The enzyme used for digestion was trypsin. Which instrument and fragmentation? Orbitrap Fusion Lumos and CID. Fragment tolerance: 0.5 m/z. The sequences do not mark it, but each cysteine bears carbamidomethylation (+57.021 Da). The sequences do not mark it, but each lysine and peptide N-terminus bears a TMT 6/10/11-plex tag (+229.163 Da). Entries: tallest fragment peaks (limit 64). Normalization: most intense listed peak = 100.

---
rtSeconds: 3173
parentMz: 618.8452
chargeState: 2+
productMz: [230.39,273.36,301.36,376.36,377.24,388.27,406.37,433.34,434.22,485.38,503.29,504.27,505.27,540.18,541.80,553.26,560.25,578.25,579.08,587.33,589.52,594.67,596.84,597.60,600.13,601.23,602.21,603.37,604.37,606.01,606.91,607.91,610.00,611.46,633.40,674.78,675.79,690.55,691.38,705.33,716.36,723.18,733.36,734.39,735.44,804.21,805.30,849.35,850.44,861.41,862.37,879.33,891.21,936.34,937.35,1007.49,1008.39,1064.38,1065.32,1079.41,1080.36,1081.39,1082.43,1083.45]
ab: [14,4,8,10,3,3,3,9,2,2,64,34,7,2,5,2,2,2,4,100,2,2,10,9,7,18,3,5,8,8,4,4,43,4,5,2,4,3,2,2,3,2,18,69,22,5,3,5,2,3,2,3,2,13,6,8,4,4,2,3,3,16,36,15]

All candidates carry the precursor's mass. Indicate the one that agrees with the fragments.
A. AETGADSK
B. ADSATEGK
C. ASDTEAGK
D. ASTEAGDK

Option C, ASDTEAGK. For the b and y ions, the match counts are 5 for A, 9 for B, 14 for C and 6 for D.

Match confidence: very strong, 99%
Marked peaks:
273.36: a1+
301.36: b1+
376.36: y1+
377.24: y1+ iso1
388.27: b2+
433.34: y2+
434.22: y2+ iso1
503.29: b3+
604.37: b4+
610.00: precursor-H2O++
633.40: y4+
733.36: b5+
734.39: y5+
735.44: y5+ iso1
861.41: b7+
862.37: b7+ iso1
936.34: y7+
937.35: y7+ iso1